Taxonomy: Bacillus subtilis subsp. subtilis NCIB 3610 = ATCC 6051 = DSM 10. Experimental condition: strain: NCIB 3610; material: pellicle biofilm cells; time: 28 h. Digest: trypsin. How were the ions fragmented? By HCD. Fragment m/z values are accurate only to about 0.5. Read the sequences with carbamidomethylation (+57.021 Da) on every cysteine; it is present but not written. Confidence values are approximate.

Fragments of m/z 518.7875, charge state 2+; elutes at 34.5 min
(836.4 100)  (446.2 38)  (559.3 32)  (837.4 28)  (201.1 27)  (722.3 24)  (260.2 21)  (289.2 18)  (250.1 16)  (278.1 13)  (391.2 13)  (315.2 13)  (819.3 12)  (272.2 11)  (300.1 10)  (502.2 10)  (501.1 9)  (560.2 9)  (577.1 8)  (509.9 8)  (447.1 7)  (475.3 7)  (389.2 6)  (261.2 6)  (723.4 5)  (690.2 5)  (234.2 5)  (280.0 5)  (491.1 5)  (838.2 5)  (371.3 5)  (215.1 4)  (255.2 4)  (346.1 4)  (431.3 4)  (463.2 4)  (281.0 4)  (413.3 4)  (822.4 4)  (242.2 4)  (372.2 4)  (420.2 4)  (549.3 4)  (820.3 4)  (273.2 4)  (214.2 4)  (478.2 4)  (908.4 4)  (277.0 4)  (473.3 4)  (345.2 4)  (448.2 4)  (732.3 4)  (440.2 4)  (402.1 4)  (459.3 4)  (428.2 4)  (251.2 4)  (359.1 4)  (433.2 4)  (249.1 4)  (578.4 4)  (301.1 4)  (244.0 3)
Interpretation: TVNYIGELK [secure, 99%]
Modifications: none | Elemental formula: C47H77N11O15 | Calculated mass: 1035.5601 Da | Precursor error: +0.4 ppm | Explained intensity: 56% | Cleavages seen: 6 of 8 | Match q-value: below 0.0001 | Protein match: Signal peptidase I T (sipT, P71013) | Precursor neutral mass: 1035.560 Da
Peak assignments: y2 at 260.2, y3 at 389.2, y4 at 446.2, y5 at 559.3, y6 at 722.3, y7 at 836.4, b2 at 201.1, b3 at 315.2, b4 at 478.2, y2-H2O at 242.2, y3-H2O at 371.3, y4-H2O at 428.2, y7-NH3 at 819.3, y4 13C at 447.1, y5 13C at 560.2, y6 13C at 723.4, y7-NH3 13C at 820.3, y7 13C at 837.4